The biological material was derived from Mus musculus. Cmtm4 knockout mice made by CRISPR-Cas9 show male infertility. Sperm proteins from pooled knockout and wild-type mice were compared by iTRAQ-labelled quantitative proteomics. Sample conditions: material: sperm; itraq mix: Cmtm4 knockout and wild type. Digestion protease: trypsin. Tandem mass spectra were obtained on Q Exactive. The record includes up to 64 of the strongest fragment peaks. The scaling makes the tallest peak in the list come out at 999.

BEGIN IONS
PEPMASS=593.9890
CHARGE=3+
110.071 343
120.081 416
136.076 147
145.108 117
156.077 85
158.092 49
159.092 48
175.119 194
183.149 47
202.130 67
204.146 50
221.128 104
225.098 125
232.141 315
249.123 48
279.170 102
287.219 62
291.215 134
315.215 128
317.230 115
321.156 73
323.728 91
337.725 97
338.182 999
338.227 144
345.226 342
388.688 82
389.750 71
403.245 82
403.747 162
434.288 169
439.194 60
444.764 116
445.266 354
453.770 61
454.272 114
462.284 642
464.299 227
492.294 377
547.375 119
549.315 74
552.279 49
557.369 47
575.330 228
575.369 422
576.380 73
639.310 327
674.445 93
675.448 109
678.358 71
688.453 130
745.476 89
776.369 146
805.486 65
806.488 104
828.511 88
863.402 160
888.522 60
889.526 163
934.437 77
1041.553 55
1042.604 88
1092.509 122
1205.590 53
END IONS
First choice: (+144.10)-GLFILGTASHSVDYR [high, 99%]
Theoretical neutral mass: 1778.9437 Da | Precursor mass error: +0.8 ppm | Protein: FAD-dependent oxidoreductase domain-containing protein 2 (Foxred2, Q3USW5) | Residues: 368-382 | Species: Mus musculus | Order not shown by the fragments: V12-D13
Peak identities:
110.071 imm. H
120.081 imm. F
136.076 imm. Y
145.108 whole tag
158.092 y1-NH3
175.119 y1
202.130 b1
225.098 int(SH)
287.219 a2
315.215 b2
321.156 y2-NH3
338.182 y2
388.688 y6++
434.288 a3
439.194 int(HSVD)
462.284 b3
547.375 a4
552.279 y4
575.369 b4
639.310 y5
688.453 b5
745.476 b6
776.369 y6
828.511 b7-H2O
863.402 y7
934.437 y8
1092.509 y10
1205.590 y11